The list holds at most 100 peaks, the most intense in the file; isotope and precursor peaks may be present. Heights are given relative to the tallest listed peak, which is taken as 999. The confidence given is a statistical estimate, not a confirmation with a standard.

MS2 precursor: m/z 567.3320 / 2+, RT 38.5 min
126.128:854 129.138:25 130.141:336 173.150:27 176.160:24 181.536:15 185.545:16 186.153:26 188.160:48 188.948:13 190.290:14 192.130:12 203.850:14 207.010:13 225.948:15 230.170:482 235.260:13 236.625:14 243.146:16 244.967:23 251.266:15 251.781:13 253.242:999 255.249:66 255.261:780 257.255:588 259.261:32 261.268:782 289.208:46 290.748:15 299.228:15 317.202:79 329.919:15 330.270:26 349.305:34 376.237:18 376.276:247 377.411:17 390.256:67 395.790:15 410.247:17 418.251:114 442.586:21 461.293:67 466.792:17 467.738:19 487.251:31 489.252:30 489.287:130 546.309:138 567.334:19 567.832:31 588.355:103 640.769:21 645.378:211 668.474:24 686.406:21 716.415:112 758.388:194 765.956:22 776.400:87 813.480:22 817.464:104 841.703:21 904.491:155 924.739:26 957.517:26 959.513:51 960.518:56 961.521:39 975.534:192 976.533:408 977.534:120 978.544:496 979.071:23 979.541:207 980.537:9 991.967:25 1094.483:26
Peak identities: {"376.276": "y1", "588.355": "y3", "645.378": "y4", "716.415": "y5", "817.464": "y6", "317.202": "b1", "418.251": "b2", "489.287": "b3", "546.309": "b4", "758.388": "b6", "289.208": "a1", "390.256": "a2", "461.293": "a3", "567.334": "precursor++", "230.170": "whole tag", "126.128": "tag reporter", "129.138": "tag reporter", "130.141": "tag reporter"}
Rank 1: (+229.16)-STAGPDK(+229.16)
Estimated probability: 0.95
Chemical formula: C43[13C]8H86N10[15N]2O16 | Calculated mass: 1132.6494 Da | Share of listed intensity explained: 36% | Bond coverage: 5 of 6 | Protein match: Uncharacterized protein (MGAL_10B077548, A0A8B6G9E9) | Residues: 57-63 | Taxon: Mytilus galloprovincialis | Neutral mass: 1132.649 Da | Order not shown by the fragments: P5-D6

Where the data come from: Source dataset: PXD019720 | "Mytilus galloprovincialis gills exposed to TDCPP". The sample comes from Mytilus galloprovincialis. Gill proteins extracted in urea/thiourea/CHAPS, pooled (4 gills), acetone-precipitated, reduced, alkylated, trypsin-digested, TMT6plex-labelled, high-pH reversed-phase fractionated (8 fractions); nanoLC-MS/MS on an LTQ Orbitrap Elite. Sample conditions: run type: fraction series; material: gills; mixed conditions: control, solvent control (acetone) and TDCPP 10 µg/L at 7 and 28 days; extract: high pH reversed-phase peptide fraction; fraction: fraction 3. Digestion enzyme: trypsin. Run on LTQ Orbitrap Elite.